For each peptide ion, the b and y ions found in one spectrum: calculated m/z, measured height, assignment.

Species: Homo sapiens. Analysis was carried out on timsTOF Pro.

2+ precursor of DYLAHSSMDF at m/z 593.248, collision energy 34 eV
281.1132 66.4 [y2]
392.1816 71.7 [b3]
463.2187 100.0 [b4]
600.2776 54.0 [b5]
687.3097 76.1 [b6]
723.2767 90.3 [y6]
774.3417 40.7 [b7]
794.3138 63.7 [y7]
907.3978 19.5 [y8]
1020.4091 71.7 [b9]
1070.4612 59.3 [y9]

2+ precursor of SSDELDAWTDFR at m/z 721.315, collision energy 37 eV
419.1409 88.3 [b4]
538.2620 44.1 [y4]
724.3413 100.0 [y5]
795.3784 51.4 [y6]
910.4053 93.7 [y7]
1023.4894 57.7 [y8]

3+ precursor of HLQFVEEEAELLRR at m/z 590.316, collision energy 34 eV
251.1503 100.0 [b2]
279.1977 81.5 [y4(2+)]
379.2376 38.7 [y6(2+)]
526.2772 25.6 [b4]
557.3882 90.5 [y4]
622.3357 89.9 [y10(2+)]
686.4308 41.7 [y5]
695.8699 92.3 [y11(2+)]
757.4679 47.6 [y6]
759.8992 62.5 [y12(2+)]
816.4412 47.6 [y13(2+)]
886.5105 23.2 [y7]
1015.5531 40.5 [y8]
1144.5957 29.2 [y9]

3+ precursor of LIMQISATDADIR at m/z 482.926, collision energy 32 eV
474.2671 59.8 [y4]
486.2745 75.0 [b4]
589.2940 30.3 [y5]
599.3585 100.0 [b5]
686.3906 67.9 [b6]
761.3788 88.4 [y7]
848.4108 58.9 [y8]
858.4753 62.5 [b8]
961.4949 63.4 [y9]

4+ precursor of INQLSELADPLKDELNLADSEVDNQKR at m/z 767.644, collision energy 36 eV
469.2769 87.7 [b4]
556.3090 61.2 [b5]
581.2784 10.2 [y10(2+)]
660.3423 33.7 [y5]
661.8694 56.1 [b12(2+)]
759.4108 49.0 [y6]
783.9041 100.0 [b14(2+)]
888.4534 67.3 [y7]
975.4854 71.4 [y8]
994.0082 81.6 [y17(2+)]
1042.5345 87.7 [y18(2+)]
1090.5123 50.0 [y9]
1090.5577 68.4 [b20(2+)]
1135.5665 55.1 [y20(2+)]
1388.6764 56.1 [y12]

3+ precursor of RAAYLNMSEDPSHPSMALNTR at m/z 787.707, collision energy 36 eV
574.3307 58.9 [y5]
605.8035 100.0 [y11(2+)]
663.3170 38.9 [y12(2+)]
668.3035 34.4 [b12(2+)]
689.3729 80.0 [b6]
736.8330 54.4 [b13(2+)]
785.3594 63.3 [b14(2+)]
889.4560 46.7 [y8]
1036.4880 24.4 [b9]
1103.0068 70.0 [y20(2+)]
1151.5150 86.7 [b10]
1210.5997 65.6 [y11]

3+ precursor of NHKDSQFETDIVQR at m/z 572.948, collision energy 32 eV
355.6645 70.6 [b6(2+)]
402.2459 50.3 [y3]
495.2310 24.8 [b4]
515.3300 51.6 [y4]
544.2438 49.0 [b9(2+)]
582.2631 45.8 [b5]
630.3569 23.5 [y5]
710.3217 39.9 [b6]
731.4046 100.0 [y6]
857.3900 30.7 [b7]
860.4472 51.6 [y7]

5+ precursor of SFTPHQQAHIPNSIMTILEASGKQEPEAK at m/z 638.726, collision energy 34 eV
336.1554 51.1 [b3]
351.1768 100.0 [y6(2+)]
444.2453 64.6 [y4]
517.7438 73.0 [b9(2+)]
522.7697 88.7 [y10(2+)]
587.2910 34.0 [y11(2+)]
643.8329 47.5 [y12(2+)]
701.3464 39.0 [y6]
723.3497 33.3 [b13(2+)]
829.4414 13.5 [y7]
886.4629 21.3 [y8]
897.4213 14.9 [b8]
916.4771 7.8 [y17(2+)]
973.4949 6.4 [y9]
973.4986 64.6 [y18(2+)]
1034.4802 43.3 [b9]
1044.5320 66.0 [y10]
1147.5643 51.8 [b10]
1173.5746 46.8 [y11]

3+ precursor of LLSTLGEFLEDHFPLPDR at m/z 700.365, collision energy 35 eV
314.2074 100.0 [b3]
387.1987 90.1 [y3]
441.2350 72.9 [y7(2+)]
597.3355 95.5 [y5]
619.8118 86.5 [y10(2+)]
693.3461 54.1 [y11(2+)]
744.4039 36.9 [y6]
757.8674 84.7 [y12(2+)]
786.3781 82.9 [y13(2+)]
842.9201 57.7 [y14(2+)]
893.4440 81.1 [y15(2+)]
936.9600 100.0 [y16(2+)]
993.5020 36.9 [y17(2+)]
996.4897 36.0 [y8]
1125.5323 34.2 [y9]